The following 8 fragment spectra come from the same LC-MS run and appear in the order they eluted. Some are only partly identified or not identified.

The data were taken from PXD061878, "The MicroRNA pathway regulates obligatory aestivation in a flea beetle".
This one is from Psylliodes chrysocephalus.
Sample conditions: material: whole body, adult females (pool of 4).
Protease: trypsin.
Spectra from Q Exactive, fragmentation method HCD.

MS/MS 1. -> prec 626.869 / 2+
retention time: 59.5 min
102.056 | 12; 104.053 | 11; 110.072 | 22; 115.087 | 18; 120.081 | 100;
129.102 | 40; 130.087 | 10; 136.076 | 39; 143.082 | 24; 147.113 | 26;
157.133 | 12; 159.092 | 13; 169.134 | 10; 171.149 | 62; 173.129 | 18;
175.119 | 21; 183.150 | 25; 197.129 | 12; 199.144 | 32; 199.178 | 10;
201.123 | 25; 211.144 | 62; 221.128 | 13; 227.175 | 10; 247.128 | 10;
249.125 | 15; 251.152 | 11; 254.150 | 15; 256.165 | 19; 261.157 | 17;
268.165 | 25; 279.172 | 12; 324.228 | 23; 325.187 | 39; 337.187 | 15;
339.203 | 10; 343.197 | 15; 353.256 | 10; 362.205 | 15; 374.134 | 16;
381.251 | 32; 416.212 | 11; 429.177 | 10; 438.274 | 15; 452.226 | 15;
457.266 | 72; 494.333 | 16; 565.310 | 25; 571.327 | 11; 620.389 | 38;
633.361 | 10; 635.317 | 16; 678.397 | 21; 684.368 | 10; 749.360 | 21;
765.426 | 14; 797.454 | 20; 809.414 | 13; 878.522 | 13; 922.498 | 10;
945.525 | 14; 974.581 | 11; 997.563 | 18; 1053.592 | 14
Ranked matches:
1) AALSILNSHLLT, 0.75
2) other, 0.25
Fragment assignments:
- y1-H2O, 102.06
- Imm-H, 110.07
- a2, 115.09
- b2, 143.08
- b3, 256.17
- b4-H2O, 325.19
- b4, 343.20
- b5-H2O, 438.27
- y6, 684.37
- y7, 797.45
- y9, 997.56

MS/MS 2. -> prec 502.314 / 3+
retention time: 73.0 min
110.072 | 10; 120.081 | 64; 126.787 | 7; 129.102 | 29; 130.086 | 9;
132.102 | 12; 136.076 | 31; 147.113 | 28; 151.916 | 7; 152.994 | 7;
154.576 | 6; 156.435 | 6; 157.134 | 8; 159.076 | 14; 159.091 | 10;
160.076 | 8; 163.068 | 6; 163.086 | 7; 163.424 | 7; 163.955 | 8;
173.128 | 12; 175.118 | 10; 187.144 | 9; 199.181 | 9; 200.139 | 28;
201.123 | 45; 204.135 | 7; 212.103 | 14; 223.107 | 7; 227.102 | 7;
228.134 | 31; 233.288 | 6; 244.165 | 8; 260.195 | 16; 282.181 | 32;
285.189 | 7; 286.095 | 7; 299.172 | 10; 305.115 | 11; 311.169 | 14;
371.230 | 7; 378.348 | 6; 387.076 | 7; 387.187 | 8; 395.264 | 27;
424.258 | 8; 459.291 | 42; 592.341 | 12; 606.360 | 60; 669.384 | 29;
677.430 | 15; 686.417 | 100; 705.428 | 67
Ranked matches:
1) LPALPNVINIAQLK picked at isotope +1, 0.99
Molecular formula: C70H122N18O18 | Matched intensity: 56% | Bonds covered: 8 of 13 | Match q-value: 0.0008 | Source protein: DRBM domain-containing protein (PSYICH_LOCUS4179, A0A9P0CGT5)
Fragment assignments:
- y1-H2O, 129.10
- y1-NH3, 130.09
- y1, 147.11
- internal-IN-CO, 200.14
- internal-PN, 212.10
- internal-IN, 228.13
- y2, 260.20
- b3, 282.18
- internal-NIA, 299.17
- internal-PNV, 311.17
- y3-NH3, 371.23
- b4, 395.26
- y4, 459.29
- internal-PALPNV, 592.34
- b6, 606.36
- a7, 677.43
- y6, 686.42
- b7, 705.43

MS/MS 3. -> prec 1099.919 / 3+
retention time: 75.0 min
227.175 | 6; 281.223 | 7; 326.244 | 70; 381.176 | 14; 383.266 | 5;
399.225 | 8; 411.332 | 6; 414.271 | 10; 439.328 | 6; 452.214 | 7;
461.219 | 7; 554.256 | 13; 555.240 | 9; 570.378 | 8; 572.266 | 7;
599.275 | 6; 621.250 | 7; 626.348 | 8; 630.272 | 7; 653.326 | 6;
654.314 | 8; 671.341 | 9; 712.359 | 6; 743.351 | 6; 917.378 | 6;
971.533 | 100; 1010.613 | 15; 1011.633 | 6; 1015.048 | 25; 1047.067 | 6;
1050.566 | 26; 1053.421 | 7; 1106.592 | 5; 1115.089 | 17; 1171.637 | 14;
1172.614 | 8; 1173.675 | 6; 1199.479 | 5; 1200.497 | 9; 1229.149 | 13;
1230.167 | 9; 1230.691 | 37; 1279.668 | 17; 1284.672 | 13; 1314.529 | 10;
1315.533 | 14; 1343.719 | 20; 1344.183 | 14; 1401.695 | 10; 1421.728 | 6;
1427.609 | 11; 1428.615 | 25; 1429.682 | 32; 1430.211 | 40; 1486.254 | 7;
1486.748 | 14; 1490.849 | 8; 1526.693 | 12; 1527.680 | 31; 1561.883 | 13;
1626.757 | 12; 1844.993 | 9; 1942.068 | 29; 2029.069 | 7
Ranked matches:
1) IVLIGDGATDLEASPPADAFIGYGGNVIRPAVK picked at isotope +1, 0.98
Molecular formula: C149H238N38O46 | Matched intensity: 54% | Bonds covered: 17 of 32 | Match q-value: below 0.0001 | Source protein: Phosphoserine phosphatase (PSYICH_LOCUS497, A0A9P0CCH7)
Fragment assignments:
- internal-LI, 227.18
- b3, 326.24
- internal-PPAD, 381.18
- internal-VLIG, 383.27
- internal-LIGD, 399.23
- a4, 411.33
- y4, 414.27
- b4, 439.33
- internal-PPADA, 452.21
- y5, 570.38
- y19++, 971.53
- y10, 1010.61
- y20++, 1015.05
- y21++, 1050.57
- y22++, 1115.09
- y23++, 1171.64
- y11, 1173.68
- y24++, 1229.15
- y12, 1230.69
- y25++, 1279.67
- y30++, 1486.25
- y30++ iso1, 1486.75
- y14, 1490.85
- y15, 1561.88
- y18, 1844.99
- y19, 1942.07
- y20, 2029.07

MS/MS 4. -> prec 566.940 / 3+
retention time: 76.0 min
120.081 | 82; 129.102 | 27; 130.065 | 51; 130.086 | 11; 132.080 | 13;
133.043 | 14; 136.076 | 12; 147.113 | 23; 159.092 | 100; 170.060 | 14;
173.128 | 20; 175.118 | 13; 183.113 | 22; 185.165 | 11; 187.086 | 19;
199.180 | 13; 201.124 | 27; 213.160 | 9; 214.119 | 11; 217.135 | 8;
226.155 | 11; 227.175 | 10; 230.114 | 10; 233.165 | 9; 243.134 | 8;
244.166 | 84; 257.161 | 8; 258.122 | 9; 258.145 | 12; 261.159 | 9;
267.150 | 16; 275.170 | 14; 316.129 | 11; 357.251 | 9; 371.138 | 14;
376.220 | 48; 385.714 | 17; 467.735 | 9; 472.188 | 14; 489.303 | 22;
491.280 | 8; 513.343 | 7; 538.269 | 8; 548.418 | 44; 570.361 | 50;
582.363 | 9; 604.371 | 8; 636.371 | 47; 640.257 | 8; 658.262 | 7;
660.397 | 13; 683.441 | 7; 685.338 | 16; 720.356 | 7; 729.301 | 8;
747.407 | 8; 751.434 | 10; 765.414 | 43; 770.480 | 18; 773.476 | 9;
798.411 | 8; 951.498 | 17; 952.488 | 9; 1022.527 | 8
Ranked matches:
1) EVC(+57.02)TWAWEFLTQK picked at isotope +1, 0.99
Molecular formula: C79H112N18O22S | Matched intensity: 50% | Bonds covered: 8 of 12 | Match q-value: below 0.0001 | Source protein: Alanine--tRNA ligase (PSYICH_LOCUS14923, A0A9P0DFT0)
Fragment assignments:
- Imm-F, 120.08
- y1-H2O, 129.10
- y1-NH3, 130.09
- Imm-C(cam), 133.04
- y1, 147.11
- Imm-W, 159.09
- a2, 201.12
- internal-TQ, 230.11
- internal-FL-CO, 233.17
- y2-H2O, 257.16
- internal-WA, 258.12
- y2-NH3, 258.15
- internal-FL, 261.16
- y2, 275.17
- internal-WE, 316.13
- b3-H2O, 371.14
- y3, 376.22
- y7-NH3++, 467.74
- b4-H2O, 472.19
- y4, 489.30
- y5, 636.37
- b5-H2O, 658.26
- b6-H2O, 729.30
- y6-H2O, 747.41
- y6, 765.41
- y7, 951.50
- y8, 1022.53

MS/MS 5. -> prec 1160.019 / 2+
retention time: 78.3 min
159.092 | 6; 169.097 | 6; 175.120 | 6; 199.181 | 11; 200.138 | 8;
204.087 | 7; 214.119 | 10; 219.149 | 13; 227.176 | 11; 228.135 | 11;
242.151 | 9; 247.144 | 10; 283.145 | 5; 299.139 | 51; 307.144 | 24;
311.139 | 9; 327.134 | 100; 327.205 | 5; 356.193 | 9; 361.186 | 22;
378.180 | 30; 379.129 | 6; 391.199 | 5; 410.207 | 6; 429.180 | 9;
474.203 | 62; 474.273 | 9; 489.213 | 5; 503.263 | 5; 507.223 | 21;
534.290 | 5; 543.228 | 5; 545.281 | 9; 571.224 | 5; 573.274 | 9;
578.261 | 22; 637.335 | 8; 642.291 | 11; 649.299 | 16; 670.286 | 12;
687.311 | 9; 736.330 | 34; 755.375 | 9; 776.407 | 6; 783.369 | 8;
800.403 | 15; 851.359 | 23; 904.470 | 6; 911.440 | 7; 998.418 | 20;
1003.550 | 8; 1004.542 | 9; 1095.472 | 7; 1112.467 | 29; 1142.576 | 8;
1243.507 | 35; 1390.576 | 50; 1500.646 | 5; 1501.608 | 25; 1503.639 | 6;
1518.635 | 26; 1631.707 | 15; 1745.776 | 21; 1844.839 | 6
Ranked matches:
1) YYFVNLQFMNFDSAAEAC(+57.02)K picked at isotope +1, 0.99
Molecular formula: C106H148N24O31S2 | Matched intensity: 82% | Bonds covered: 16 of 18 | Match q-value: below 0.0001 | Source protein: C-type lectin domain-containing protein (PSYICH_LOCUS10545, A0A9P0GBZ3)
Fragment assignments:
- internal-NL-CO, 200.14
- internal-VN, 214.12
- internal-FV-CO, 219.15
- internal-NL, 228.14
- internal-LQ, 242.15
- internal-FV, 247.14
- internal-YF-CO, 283.15
- a2, 299.14
- y2, 307.14
- internal-YF, 311.14
- b2, 327.13
- internal-VNL, 327.21
- internal-NLQ, 356.19
- internal-FVN, 361.19
- y3, 378.18
- internal-YFV, 410.21
- b3, 474.20
- internal-FVNL, 474.27
- y4-H2O, 489.21
- internal-NLQF, 503.26
- y4, 507.22
- b4, 573.27
- y5, 578.26
- y6, 649.30
- b5-NH3, 670.29
- b5, 687.31
- y7, 736.33
- b6-NH3, 783.37
- b6, 800.40
- y8, 851.36
- y9, 998.42
- y10, 1112.47
- y11, 1243.51
- y12, 1390.58
- y13-NH3, 1501.61
- y13, 1518.64
- y14, 1631.71
- y15, 1745.78
- y16, 1844.84

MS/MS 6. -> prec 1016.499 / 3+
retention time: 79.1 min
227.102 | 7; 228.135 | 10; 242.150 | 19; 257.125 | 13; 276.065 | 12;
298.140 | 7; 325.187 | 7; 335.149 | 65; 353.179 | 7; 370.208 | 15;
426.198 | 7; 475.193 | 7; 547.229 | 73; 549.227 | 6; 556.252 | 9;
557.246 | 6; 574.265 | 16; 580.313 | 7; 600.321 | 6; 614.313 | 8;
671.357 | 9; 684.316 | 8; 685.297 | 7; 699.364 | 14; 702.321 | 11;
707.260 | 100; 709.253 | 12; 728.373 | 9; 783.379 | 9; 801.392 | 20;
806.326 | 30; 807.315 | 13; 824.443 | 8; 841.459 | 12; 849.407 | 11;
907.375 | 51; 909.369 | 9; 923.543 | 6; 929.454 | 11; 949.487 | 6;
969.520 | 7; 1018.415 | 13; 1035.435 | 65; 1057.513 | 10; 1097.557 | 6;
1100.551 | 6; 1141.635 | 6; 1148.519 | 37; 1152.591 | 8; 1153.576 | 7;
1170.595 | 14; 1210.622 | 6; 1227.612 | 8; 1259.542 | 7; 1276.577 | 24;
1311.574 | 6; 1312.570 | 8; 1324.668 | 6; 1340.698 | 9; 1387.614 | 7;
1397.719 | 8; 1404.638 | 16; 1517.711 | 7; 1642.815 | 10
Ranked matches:
1) GTGMQVQVQQLGLGMLQQIQTVC(+57.02)PDC(+57.02)R picked at isotope +2, 0.99
Molecular formula: C125H213N39O41S4 | Matched intensity: 75% | Bonds covered: 20 of 26 | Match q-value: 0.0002 | Source protein: DnaJ homolog subfamily A member 1 (PSYICH_LOCUS5665, A0A9P0CVB0)
Fragment assignments:
- internal-QV, 228.14
- internal-QL, 242.15
- internal-QQ, 257.13
- internal-DC(+57.02), 276.07
- y2, 335.15
- internal-QQL, 370.21
- b5, 475.19
- y4, 547.23
- b6-H2O, 556.25
- b6, 574.27
- b7-H2O, 684.32
- b7-NH3, 685.30
- b7, 702.32
- y5, 707.26
- b8-H2O, 783.38
- b8, 801.39
- y6, 806.33
- y7, 907.38
- b9, 929.45
- y8-NH3, 1018.42
- y8, 1035.44
- b10, 1057.51
- y9, 1148.52
- b11-H2O, 1152.59
- b11-NH3, 1153.58
- b11, 1170.60
- b12, 1227.61
- y10-NH3, 1259.54
- y10, 1276.58
- b13, 1340.70
- y11-NH3, 1387.61
- b14, 1397.72
- y11, 1404.64
- y12, 1517.71

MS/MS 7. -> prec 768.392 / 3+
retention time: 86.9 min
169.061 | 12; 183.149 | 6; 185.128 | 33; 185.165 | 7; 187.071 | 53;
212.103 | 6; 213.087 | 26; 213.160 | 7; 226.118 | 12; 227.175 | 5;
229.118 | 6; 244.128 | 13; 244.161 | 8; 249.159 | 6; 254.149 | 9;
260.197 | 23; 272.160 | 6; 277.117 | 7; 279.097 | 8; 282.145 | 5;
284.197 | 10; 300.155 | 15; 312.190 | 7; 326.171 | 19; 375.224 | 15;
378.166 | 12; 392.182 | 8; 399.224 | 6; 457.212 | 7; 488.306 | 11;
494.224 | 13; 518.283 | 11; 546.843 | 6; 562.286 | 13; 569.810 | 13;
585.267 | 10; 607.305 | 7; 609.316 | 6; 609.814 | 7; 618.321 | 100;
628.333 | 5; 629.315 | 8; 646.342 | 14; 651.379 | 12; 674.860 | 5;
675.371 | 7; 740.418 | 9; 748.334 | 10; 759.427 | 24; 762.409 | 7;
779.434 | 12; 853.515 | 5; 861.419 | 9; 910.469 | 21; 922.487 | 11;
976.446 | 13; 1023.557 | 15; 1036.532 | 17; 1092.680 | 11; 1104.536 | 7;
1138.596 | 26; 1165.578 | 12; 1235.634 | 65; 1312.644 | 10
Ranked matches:
1) AIVDYIDAQFENYLQEELK picked at isotope +2, 0.90
Molecular formula: C105H157N23O35 | Matched intensity: 27% | Bonds covered: 13 of 18 | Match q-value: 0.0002 | Source protein: Septin (PSYICH_LOCUS2897, A0A9P0CHW4)
Fragment assignments:
- b2, 185.13
- y2, 260.20
- b3, 284.20
- internal-IDA, 300.16
- internal-VDY, 378.17
- internal-DYI, 392.18
- b4, 399.22
- y4, 518.28
- b5, 562.29
- y5-H2O, 628.33
- y5-NH3, 629.32
- y5, 646.34
- b6, 675.37
- y6, 759.43
- y7, 922.49
- y8, 1036.53
- y9, 1165.58
- y10, 1312.64

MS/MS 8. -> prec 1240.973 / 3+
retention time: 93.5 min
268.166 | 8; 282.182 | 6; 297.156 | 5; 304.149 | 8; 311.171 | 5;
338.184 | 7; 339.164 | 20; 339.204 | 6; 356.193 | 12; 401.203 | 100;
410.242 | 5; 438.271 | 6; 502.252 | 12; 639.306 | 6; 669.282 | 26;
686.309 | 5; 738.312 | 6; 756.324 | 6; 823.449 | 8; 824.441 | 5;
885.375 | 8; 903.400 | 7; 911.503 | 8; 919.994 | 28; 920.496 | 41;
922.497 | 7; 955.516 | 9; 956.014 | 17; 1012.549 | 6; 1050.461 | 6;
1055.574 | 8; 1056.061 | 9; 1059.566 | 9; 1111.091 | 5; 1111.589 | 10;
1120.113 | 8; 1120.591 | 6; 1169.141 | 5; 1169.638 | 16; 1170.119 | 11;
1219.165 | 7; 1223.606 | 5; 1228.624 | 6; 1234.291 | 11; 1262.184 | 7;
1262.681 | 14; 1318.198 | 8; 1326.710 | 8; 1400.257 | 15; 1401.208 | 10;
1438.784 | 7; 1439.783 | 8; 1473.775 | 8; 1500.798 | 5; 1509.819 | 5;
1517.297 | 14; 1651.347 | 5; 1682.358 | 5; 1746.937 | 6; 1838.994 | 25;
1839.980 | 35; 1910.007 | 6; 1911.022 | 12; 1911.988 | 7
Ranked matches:
1) QVQSNESFFQSVVQSLAPELQ(+0.98)QALHVALHTPPTS picked at isotope +2, 0.45
2) QVQSNESFFQSVVQSLAPELQQ(+0.98)ALHVALHTPPTS picked at isotope +2, 0.40
3) other, 0.15
Source protein: Uncharacterized protein (PSYICH_LOCUS3710, A0A9P0CPN2)
Fragment assignments under the best match:
- internal-LAP, 282.18
- y3, 304.15
- b3-H2O, 338.18
- b3-NH3, 339.16
- b3, 356.19
- y4, 401.20
- y5, 502.25
- y6, 639.31
- b6-NH3, 669.28
- b6, 686.31
- b7-NH3, 756.32
- y8, 823.45
- b8-NH3, 903.40
- y17++, 920.50
- y9, 922.50
- y18++, 956.01
- y19++, 1012.55
- b9-NH3, 1050.46
- y20++, 1056.06
- y10, 1059.57
- y21-H2O++, 1111.09
- y21-NH3++, 1111.59
- y21++, 1120.11
- y22++, 1169.64
- y23++, 1219.17
- p-H2O+++, 1234.29
- y24++, 1262.68
- y25-NH3++, 1318.20
- y25++, 1326.71
- y26++, 1400.26
- y27++, 1473.78
- y14, 1500.80
- y28++, 1517.30
- b30-NH3++, 1651.35
- y31++, 1682.36
- y17, 1839.98
- y18, 1911.02